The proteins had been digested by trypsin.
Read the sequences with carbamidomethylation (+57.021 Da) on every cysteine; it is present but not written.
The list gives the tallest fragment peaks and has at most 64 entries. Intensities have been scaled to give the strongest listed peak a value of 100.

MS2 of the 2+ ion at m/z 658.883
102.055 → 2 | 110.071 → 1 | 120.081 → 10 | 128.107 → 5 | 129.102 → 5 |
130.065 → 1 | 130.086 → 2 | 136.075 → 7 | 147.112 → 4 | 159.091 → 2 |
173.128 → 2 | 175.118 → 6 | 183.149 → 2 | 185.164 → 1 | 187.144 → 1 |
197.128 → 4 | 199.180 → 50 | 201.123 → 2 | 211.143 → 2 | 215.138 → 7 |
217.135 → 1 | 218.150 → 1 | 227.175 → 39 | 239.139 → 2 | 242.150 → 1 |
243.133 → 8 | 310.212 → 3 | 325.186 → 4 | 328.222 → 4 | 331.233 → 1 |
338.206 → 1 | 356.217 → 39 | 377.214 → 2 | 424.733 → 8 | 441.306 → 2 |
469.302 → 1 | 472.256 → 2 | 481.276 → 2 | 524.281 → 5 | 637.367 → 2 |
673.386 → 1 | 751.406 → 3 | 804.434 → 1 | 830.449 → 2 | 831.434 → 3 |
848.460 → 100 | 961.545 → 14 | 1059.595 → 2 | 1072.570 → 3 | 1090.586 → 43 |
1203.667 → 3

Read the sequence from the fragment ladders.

Given a precursor m/z of 658.883 and a charge of 2+, the neutral mass equals 1315.751 Da.

y ions: C-terminus first, starting mass water plus a proton (19.018):
y1 175.118: +156.100 = R
y3 377.214: +202.096 = maybe A + M, or T + T; order not shown
y4 524.281: +147.067 = F
y5 637.367: +113.086 = L/I
y6 751.406: +114.039 = N
y7 848.460: +97.054 = P
y8 961.545: +113.085 = L/I
y9 1090.586: +129.041 = E
y10 1203.667: +113.081 = L/I
Delta (MH+ - last y): 113.09 = L/I

b series, read from the N-terminus, starting from a proton (1.007):
b2 227.175: +226.168 = a mass that would fit L/I + L/I
b3 356.217: +129.042 = E
b4 469.302: +113.085 = L/I

Together the steps give LLELPNLF[202.096]R, with each open stretch written as its mass. I and L are not distinguished.

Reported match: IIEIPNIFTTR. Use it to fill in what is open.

The gap of 202.096 is TT, calculated 202.095.
Calculated mass 1315.750 Da; observed 1315.751 Da.

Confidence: 0.99
Assignments:
102.055 immonium E
120.081 immonium F
175.118 y1
183.149 internal IP-CO
199.180 a2
211.143 internal IP
215.138 internal IE-CO
227.175 b2
243.133 internal IE
325.186 internal IPN
328.222 a3
338.206 b3-H2O
356.217 b3
377.214 y3
424.733 y7 2+
441.306 a4
469.302 b4
472.256 internal PNIF
481.276 y8 2+
524.281 y4
637.367 y5
751.406 y6
830.449 y7-H2O
831.434 y7-NH3
848.460 y7
961.545 y8
1072.570 y9-H2O
1090.586 y9
1203.667 y10